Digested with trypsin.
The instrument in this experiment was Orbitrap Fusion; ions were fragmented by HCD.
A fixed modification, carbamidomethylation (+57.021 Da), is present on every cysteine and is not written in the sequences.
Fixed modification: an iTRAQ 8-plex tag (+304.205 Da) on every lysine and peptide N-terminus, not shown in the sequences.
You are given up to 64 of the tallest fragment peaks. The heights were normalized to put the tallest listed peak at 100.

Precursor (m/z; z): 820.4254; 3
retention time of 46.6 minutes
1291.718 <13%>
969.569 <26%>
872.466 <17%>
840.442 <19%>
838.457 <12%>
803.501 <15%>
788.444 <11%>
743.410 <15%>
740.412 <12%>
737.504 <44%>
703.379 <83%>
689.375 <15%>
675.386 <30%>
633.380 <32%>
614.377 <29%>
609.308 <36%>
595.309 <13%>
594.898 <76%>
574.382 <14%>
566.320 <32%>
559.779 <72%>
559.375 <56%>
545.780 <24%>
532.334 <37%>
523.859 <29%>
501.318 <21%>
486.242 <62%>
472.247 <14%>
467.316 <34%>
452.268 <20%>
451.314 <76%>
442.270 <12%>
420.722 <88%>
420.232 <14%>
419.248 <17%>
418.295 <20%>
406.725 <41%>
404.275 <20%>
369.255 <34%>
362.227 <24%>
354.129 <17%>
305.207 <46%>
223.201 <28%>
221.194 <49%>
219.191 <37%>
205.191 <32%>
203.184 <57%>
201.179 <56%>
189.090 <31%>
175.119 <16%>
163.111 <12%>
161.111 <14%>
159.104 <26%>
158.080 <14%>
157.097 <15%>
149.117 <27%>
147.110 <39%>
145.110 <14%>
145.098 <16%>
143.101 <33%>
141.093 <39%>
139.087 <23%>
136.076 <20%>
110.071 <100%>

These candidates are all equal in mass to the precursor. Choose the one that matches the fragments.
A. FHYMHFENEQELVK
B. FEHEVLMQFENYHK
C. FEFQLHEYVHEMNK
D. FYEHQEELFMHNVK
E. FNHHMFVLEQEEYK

Choice E (FNHHMFVLEQEEYK).

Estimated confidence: 0.99
Annotated peaks: 451.31 = y1, 614.38 = y2, 743.41 = y3, 872.47 = y4, 566.32 = b2, 703.38 = b3, 840.44 = b4, 420.72 = b4++, 486.24 = b5++, 559.78 = b6++, 609.31 = b7++, 675.39 = a3, 110.07 = immonium H, 136.08 = immonium Y